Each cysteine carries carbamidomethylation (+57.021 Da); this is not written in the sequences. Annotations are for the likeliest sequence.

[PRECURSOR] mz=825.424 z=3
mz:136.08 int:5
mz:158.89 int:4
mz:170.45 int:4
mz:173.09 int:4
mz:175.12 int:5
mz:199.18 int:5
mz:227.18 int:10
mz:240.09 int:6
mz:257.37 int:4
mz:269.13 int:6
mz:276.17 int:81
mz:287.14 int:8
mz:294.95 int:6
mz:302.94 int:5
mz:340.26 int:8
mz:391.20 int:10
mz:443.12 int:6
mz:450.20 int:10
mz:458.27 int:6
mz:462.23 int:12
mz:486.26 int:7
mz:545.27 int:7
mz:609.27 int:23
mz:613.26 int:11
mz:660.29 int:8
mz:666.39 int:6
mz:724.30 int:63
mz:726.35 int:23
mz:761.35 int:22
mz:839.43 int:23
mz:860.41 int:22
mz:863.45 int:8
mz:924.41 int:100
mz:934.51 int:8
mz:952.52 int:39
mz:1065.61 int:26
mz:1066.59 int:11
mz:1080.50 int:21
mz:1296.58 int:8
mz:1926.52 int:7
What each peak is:
175.12  y1
276.17  y2
391.20  y3
462.23  y4
609.27  y5
724.30  y6
924.41  y8
1080.50  y10
1296.58  y12
287.14  b3
450.20  b4
613.26  b5
726.35  b6
839.43  b7
952.52  b8
1065.61  b9
761.35  y7-CH4SO
860.41  y8-CH4SO
269.13  b3-H2O
934.51  b8-H2O
199.18  internal IL-CO
227.18  internal IL
340.26  internal ILL
136.08  imm(Y)
Match: ASQYYILLILTDGVVTDM[Oxidation]ADTR (firm, 99%)
Mods: oxidation on M18 | Share of listed intensity explained: 85% | Bond coverage: 16 of 21 | Order not shown by the fragments: A1-Q3, T11-D12, G13-V14, V15-T16

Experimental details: The sample was prepared from Homo sapiens. Proteins were digested with trypsin. These are HCD spectra.